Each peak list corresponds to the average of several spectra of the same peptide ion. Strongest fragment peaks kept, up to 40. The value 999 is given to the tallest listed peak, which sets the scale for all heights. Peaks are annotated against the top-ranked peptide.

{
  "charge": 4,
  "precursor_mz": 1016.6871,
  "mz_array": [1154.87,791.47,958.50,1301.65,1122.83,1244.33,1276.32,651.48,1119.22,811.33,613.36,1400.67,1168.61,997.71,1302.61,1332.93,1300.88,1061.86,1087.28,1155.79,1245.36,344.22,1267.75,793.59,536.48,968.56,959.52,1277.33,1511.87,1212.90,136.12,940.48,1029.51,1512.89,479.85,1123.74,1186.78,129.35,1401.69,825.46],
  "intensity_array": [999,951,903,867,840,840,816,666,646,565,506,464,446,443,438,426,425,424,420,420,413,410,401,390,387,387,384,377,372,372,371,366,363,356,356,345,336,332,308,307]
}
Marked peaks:
| m/z | ion |
|---|---|
| 136.12 | immonium Y |
| 479.85 | b8^2 |
| 536.48 | b9^2 |
| 613.36 | y5 |
| 651.48 | b11^2 |
| 811.33 | b7 |
| 825.46 | y14^2 |
| 958.50 | b8 |
| 959.52 | b8 iso1 |
| 997.71 | y17^2 |
| 1061.86 | y18^2 |
| 1119.22 | y19^2 |
| 1154.87 | y20^2 |
| 1276.32 | y22^2 |
| 1301.65 | b11 |
| 1302.61 | b11 iso1 |
| 1332.93 | y23^2 |
| 1400.67 | b12 |
| 1401.69 | b12 iso1 |
Proposed sequence: EHNM[+15.9949]PDAFLDDVINEADQDNDGRIDYGEFVAM[+15.9949]M[+15.9949]TK - 0.90
Modifications: oxidation on M4, oxidation on M32 and oxidation on M33
Calculated mass: 4062.7194 Da
Share of listed intensity explained: 52%
Order not shown by the fragments: E1-A7, N14-E15, D19-D21, G22-V30, A31-K35

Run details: The sample was prepared from Zea mays. The fragmentation method was HCD. Fragments were measured at unit resolution, so match them within 0.5 m/z.